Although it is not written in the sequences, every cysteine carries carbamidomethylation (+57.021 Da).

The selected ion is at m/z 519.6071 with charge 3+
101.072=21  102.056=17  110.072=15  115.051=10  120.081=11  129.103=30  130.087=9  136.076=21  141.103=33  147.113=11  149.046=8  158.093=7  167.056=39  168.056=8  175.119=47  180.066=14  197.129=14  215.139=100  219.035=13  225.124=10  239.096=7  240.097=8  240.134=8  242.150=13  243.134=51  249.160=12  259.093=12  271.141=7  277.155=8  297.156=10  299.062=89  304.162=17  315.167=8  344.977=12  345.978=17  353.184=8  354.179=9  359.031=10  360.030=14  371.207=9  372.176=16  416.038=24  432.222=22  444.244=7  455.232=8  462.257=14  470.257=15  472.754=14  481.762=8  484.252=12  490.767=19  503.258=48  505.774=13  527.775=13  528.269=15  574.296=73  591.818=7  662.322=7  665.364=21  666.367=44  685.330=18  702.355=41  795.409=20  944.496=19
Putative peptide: LEELQK[+114.0429]QAAQER [secure, 99%]
Molecular formula: C64H109N21O24
Matched intensity: 46%
Protein match: Centrosomal protein of 295 kDa (CEP295, Q9C0D2)
Position in protein: 222-233
Taxon: Homo sapiens
Order not fixed by the main ion series: L1-E2, L4-Q5
Matched peaks: 175.119 [y1]; 304.162 [y2]; 432.222 [y3]; 503.258 [y4]; 574.296 [y5]; 702.355 [y6]; 944.496 [y7]; 472.754 [y7++]; 243.134 [b2]; 372.176 [b3]; 158.093 [y1-NH3]; 685.330 [y6-NH3]; 528.269 [y8-NH3++]; 225.124 [b2-H2O]; 215.139 [a2]; 242.150 [internal LQ]; 259.093 [internal EE]; 271.141 [internal QAA]; 371.207 [internal QK[+114.0429]]; 101.072 [immonium Q]; 102.056 [immonium E]

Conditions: Sample source (organism): Homo sapiens. Sample details: strain: U2OS; material: cells; treatment: MG132 (proteasome inhibitor); dose: 10 µM; time: 4 h; medium: DMEM with 10% fetal bovine serum; extract: diGly (K-ε-GG) antibody enrichment; fraction: pool P2. The peptides result from digestion with trypsin. Recorded with HCD fragmentation (instrument: Q Exactive).